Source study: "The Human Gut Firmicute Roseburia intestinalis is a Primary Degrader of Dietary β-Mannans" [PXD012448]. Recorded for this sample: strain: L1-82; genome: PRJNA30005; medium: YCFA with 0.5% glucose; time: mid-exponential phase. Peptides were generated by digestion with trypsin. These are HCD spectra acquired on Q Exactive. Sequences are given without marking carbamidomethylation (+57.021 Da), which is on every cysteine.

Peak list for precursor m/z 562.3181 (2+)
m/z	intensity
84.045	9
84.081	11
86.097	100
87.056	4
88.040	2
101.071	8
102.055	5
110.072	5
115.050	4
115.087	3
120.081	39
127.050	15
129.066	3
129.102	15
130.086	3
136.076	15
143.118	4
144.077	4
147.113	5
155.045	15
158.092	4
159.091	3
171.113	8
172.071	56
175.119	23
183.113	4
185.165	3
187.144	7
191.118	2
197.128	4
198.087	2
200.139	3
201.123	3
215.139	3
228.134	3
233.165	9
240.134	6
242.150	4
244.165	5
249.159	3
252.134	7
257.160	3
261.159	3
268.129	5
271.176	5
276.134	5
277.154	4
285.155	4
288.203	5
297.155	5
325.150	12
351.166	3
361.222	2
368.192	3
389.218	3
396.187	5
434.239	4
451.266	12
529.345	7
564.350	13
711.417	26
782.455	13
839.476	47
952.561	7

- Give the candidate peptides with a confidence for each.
  GNLGAFIYLR (99%)

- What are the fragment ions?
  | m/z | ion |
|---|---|
| 86.097 | imm. L/I |
| 87.056 | imm. N |
| 101.071 | int(GA-CO) |
| 120.081 | imm. F |
| 129.066 | int(GA) |
| 136.076 | imm. Y |
| 143.118 | int(LG-CO) |
| 144.077 | a2 |
| 155.045 | b2-NH3 |
| 158.092 | y1-NH3 |
| 171.113 | int(LG) |
| 172.071 | b2 |
| 175.119 | y1 |
| 200.139 | int(NL-CO) |
| 228.134 | int(NL) |
| 233.165 | int(FI-CO) |
| 242.150 | int(LGA) |
| 249.159 | int(IY-CO) |
| 257.160 | a3 |
| 261.159 | int(FI) |
| 268.129 | b3-NH3 |
| 271.176 | y2-NH3 |
| 276.134 | int(GAF) |
| 277.154 | int(IY) |
| 285.155 | b3 |
| 288.203 | y2 |
| 325.150 | b4-NH3 |
| 389.218 | int(LGAF) |
| 396.187 | b5-NH3 |
| 434.239 | y3-NH3 |
| 451.266 | y3 |
| 564.350 | y4 |
| 711.417 | y5 |
| 782.455 | y6 |
| 839.476 | y7 |
| 952.561 | y8 |